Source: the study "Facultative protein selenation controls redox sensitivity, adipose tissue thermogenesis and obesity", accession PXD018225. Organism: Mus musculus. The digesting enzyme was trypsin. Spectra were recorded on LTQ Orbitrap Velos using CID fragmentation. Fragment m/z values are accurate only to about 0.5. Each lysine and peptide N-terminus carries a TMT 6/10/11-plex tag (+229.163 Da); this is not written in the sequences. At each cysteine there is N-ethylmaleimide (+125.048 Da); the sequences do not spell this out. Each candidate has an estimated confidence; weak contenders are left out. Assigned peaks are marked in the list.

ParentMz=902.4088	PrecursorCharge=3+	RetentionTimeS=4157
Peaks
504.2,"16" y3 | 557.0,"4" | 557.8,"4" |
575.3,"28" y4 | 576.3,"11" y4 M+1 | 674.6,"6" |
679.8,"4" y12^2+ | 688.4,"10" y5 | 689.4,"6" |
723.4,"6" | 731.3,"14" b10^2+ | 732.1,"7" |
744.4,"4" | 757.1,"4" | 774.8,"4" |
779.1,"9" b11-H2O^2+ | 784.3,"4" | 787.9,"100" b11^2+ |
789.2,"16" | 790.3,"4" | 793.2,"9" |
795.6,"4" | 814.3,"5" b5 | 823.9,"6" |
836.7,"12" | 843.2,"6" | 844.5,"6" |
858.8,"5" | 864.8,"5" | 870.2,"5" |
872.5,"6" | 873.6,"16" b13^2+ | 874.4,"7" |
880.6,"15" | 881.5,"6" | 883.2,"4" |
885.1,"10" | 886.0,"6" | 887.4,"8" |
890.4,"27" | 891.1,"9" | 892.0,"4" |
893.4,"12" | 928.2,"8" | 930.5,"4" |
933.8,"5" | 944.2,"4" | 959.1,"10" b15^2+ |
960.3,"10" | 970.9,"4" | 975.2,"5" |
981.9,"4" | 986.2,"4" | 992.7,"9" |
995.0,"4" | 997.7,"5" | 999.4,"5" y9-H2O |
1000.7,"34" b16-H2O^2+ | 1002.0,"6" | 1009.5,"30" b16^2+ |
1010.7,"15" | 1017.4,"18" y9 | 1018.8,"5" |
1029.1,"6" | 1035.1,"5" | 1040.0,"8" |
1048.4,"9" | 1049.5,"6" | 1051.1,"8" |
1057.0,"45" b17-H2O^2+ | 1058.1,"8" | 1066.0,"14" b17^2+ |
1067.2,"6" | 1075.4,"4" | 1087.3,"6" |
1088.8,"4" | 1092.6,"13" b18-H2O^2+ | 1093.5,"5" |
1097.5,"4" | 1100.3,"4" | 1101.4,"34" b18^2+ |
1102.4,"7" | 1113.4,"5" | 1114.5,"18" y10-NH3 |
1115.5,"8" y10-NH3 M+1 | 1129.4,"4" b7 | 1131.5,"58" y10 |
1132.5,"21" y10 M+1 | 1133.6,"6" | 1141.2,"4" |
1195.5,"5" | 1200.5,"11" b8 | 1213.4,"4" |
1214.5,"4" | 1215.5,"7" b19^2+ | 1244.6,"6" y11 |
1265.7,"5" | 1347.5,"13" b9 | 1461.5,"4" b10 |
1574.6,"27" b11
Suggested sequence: EGICGSCAM[+15.9949]NINGGNTLACTR [0.99]
PTMs: oxidation on M9 | Formula: C106[13C]4H178N31[15N]O39S4 | Share of listed intensity explained: 57% | Backbone bonds with an ion: 13 of 20 | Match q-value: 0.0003 | Precursor neutral mass: 2704.205 Da | Stretches of unproven order: E1-G5, S6-C7, G14-N15, T20-R21